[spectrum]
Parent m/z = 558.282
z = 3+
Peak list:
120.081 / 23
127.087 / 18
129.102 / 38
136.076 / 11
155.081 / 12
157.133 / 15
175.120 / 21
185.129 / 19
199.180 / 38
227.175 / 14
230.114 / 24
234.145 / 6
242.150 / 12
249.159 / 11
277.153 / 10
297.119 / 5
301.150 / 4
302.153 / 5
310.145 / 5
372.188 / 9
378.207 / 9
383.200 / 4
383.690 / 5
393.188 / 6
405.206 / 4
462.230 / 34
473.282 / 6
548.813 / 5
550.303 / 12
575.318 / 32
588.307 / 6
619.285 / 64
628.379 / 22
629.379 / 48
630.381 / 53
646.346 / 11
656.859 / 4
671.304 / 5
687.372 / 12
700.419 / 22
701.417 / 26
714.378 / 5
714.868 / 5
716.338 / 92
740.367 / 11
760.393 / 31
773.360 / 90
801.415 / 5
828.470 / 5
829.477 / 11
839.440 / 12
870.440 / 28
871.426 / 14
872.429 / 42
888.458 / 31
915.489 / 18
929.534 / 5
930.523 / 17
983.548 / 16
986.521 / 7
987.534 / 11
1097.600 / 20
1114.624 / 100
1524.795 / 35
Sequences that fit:
1. QSDKQTLVGPPESMR (99%)
Modified residues: none; Molecular formula: C69H117N21O25S; Monoisotopic mass: 1671.8250 Da; Protein: PCI domain-containing protein (NEMVEDRAFT_v1g20376, A7S347); Measured neutral mass: 1671.824 Da; Order not shown by the fragments: Q1-K4, Q5-L7, P11-E12, S13-M14
Matched peaks: 716.338: y6, 773.360: y7, 619.285: y5, 872.429: y8, 230.114: b4++, 175.120: y1, 372.188: internal DKQ, 393.188: y3, 671.304: b6-NH3, 801.415: b7, 310.145: y5++

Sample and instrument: The sample under study is from Nematostella vectensis. Protease: trypsin. Recorded on Q Exactive. Fragments with a clear isotope pattern were recalculated as singly charged ions.